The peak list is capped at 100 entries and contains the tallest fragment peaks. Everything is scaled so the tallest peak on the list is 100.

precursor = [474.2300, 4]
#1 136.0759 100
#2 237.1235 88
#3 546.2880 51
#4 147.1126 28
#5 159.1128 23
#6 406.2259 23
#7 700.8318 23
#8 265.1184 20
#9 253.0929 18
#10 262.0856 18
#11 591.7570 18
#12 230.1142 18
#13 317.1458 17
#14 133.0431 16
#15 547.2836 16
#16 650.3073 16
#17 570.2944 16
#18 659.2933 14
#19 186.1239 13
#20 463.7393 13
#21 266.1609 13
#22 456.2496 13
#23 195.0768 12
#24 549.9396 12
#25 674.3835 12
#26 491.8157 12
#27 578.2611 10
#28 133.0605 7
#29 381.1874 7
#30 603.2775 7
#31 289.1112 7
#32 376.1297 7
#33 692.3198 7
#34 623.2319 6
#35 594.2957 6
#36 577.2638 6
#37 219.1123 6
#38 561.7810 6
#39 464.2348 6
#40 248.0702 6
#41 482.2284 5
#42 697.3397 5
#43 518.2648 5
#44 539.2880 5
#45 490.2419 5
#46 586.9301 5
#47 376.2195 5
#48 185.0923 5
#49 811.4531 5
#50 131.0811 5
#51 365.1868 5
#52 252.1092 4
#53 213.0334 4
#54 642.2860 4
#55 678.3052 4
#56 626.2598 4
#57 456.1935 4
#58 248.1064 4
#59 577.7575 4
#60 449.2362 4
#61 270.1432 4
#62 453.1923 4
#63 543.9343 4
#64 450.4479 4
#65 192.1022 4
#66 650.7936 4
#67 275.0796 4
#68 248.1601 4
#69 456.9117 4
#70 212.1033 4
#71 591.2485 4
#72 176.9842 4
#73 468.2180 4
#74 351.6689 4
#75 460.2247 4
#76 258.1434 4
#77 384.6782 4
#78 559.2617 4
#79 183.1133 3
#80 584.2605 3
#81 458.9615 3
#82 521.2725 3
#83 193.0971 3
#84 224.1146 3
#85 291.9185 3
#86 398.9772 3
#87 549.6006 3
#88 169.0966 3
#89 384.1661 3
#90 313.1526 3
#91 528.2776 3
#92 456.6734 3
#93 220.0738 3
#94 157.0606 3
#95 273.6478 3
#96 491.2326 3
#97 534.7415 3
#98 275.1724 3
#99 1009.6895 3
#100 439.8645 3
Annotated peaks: 147.1126 y1+ +K, 248.1601 y2+ +T, 449.2362 y4+ +SN, 546.2880 y5+ +P, 273.6478 y5++, 674.3835 y6+ +K, 811.4531 y7+ +H, 406.2259 y7++, 463.7393 y8++ +D, 570.2944 y10++ +NV, 650.3073 y11++ +C[Carbamidomethyl], 700.8318 y12++ +T, 528.2776 y5-H2O+, 561.7810 y10-NH3++, 692.3198 y12-NH3++, 376.1297 int TC[Carbamidomethyl]N, 381.1874 int DHK, 133.0431 imm C(cam), 136.0759 imm Y
ID: TKTYTC[Carbamidomethyl]NVDHKPSNTK (confidence 90%)
PTMs: carbamidomethylation on C6; Chemical formula: C79H128N24O28S; Calculated mass: 1892.9051 Da; Precursor mass error: -7.5 ppm; Cleavages seen: 10 of 15; Source protein: Immunoglobulin heavy constant gamma 4 (IGHG4, P01861); Species: Homo sapiens; Order not shown by the fragments: T1-Y4, N7-V8, S13-N14

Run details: Sample species: Homo sapiens. Experimental condition: material: serum antibodies; extract: desmoglein affinity-purified (bound) fraction; method: LC-MS/MS, Q Exactive Plus. Fragmentation mode: HCD.